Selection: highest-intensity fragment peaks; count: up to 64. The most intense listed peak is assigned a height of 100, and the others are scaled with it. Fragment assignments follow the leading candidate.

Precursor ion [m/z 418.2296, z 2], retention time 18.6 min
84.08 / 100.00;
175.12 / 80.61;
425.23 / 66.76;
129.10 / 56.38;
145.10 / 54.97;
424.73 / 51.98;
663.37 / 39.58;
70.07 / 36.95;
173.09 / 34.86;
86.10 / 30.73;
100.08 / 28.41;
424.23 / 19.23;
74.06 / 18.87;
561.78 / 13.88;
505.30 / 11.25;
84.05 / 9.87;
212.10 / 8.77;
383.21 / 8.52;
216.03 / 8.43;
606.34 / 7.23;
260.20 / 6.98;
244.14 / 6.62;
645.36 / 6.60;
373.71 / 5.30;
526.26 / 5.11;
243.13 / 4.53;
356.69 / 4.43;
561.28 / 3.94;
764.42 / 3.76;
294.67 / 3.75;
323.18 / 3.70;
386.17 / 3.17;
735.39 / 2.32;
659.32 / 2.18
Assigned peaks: 260.20 is y2 +LK, 505.30 is y5 +ASS, 606.34 is y6 +T, 663.37 is y7 +G, 764.42 is y8 +T, 173.09 is b2 +AT, 129.10 is y1-H2O, 294.67 is y6-H2O 2+, 645.36 is y7-H2O, 323.18 is y7-H2O 2+, 373.71 is y8-H2O 2+, 212.10 is b3-H2O, 145.10 is a2, 74.06 is imm T, 84.08 is imm K-NH3, 86.10 is imm L/I
Putative IDs:
1) ATGTASSLK (99%)
Calculated mass: 834.4447 Da
Precursor error: -0.1 ppm
Bond coverage: 5 of 8
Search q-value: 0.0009
Source protein: G-patch domain and KOW motifs-containing protein (Gpkow, Q56A08)
Neutral mass: 834.445 Da
Order not fixed by the main ion series: A5-S7, L8-K9

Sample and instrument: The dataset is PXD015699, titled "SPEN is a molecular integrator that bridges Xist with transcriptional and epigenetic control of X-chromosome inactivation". The analysed material came from Mus musculus. Digestion: trypsin. The peptide ions were fragmented by HCD; the mass spectrometer was Q Exactive HF-X.